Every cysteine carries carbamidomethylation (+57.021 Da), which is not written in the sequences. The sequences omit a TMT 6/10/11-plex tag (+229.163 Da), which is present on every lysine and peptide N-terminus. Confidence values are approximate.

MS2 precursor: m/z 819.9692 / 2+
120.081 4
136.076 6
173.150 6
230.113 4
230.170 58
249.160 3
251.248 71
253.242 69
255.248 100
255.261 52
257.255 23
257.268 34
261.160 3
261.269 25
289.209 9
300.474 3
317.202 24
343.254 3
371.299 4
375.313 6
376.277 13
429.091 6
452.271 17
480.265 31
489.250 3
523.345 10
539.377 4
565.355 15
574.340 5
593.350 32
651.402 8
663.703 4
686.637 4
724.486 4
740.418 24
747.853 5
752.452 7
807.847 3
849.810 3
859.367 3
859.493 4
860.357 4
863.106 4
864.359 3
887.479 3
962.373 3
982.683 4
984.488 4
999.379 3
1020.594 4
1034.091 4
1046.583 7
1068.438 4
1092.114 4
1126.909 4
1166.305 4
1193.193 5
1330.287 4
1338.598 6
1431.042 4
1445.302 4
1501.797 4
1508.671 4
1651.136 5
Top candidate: SYLFFTQFK
Est. probability: 99%
Modified residues: only the fixed ones; Chemical formula: C76[13C]8H121N13[15N]2O18; Theoretical neutral mass: 1637.9223 Da; Mass error: +0.9 ppm; Intensity explained: 34%; Backbone bonds with an ion: 8 of 8; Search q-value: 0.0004; From protein: Myeloid-derived growth factor (A0A3Q2G5Q9); Residues: 91-99; Organism: Cyprinodon variegatus
Fragment matches:
  376.277 y1
  523.345 y2
  651.402 y3
  752.452 y4
  1046.583 y6
  317.202 b1
  480.265 b2
  593.350 b3
  740.418 b4
  887.479 b5
  289.209 a1
  452.271 a2
  565.355 a3
  859.493 a5
  120.081 F immonium
  136.076 Y immonium
  230.170 cleaved tag

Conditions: organism=Cyprinodon variegatus. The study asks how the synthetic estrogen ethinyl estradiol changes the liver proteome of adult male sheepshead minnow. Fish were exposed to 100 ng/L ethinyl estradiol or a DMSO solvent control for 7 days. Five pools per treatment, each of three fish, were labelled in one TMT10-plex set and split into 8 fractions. Sample details: run type: fraction series; material: liver; sex: male; TMT mix: 5 ethinyl estradiol 100 ng/L pools and 5 solvent control (DMSO) pools; time: 7 days exposure. Proteolytic enzyme: trypsin. Source instrument: LTQ Orbitrap Elite.